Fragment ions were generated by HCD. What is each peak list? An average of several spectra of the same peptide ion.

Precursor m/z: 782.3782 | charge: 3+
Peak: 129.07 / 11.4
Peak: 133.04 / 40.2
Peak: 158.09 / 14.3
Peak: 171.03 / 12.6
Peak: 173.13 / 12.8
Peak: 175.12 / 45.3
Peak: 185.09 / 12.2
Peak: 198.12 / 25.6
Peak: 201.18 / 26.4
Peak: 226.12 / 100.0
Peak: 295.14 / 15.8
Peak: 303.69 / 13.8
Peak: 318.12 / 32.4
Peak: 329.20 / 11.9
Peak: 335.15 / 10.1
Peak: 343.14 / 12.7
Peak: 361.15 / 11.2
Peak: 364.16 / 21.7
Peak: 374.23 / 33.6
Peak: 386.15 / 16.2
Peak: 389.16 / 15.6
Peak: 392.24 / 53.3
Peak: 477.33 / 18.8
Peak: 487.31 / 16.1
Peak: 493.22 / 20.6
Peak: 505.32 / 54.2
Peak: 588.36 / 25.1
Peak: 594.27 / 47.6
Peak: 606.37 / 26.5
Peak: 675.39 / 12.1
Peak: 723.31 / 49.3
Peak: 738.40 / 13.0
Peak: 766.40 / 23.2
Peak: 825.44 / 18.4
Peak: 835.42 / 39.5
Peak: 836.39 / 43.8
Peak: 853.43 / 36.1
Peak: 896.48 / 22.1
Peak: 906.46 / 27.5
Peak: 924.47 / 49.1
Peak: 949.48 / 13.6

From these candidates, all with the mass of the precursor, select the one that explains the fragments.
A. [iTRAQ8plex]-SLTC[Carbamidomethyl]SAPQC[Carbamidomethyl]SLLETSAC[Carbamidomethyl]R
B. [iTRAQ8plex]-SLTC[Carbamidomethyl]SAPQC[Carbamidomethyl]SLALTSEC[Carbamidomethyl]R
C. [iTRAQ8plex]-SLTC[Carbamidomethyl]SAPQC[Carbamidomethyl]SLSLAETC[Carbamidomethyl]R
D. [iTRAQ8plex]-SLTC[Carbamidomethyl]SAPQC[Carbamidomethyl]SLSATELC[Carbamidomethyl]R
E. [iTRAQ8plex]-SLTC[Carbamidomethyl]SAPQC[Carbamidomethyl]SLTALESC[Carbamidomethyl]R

[iTRAQ8plex]-SLTC[Carbamidomethyl]SAPQC[Carbamidomethyl]SLLETSAC[Carbamidomethyl]R, labeled A. Matched b and y ions stand at 13 for A, 10 for B, 10 for C, 10 for D and 10 for E.

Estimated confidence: very high, 99%
Ion assignments: {"133.04": "imm. C(cam)", "158.09": "y1-NH3", "175.12": "y1", "198.12": "internal-PQ-CO", "226.12": "internal-PQ", "318.12": "y2-NH3", "335.15": "y2", "343.14": "internal-C[Carbamidomethyl]SL-H2O", "361.15": "internal-C[Carbamidomethyl]SL", "386.15": "internal-PQC[Carbamidomethyl]", "389.16": "y3-NH3", "392.24": "b1", "477.33": "a2", "487.31": "b2-H2O", "493.22": "y4", "505.32": "b2", "588.36": "b3-H2O", "594.27": "y5", "606.37": "b3", "723.31": "y6", "738.40": "a4", "766.40": "b4", "825.44": "a5", "835.42": "b5-H2O", "836.39": "y7", "853.43": "b5", "896.48": "a6", "906.46": "b6-H2O", "924.47": "b6", "949.48": "y8"}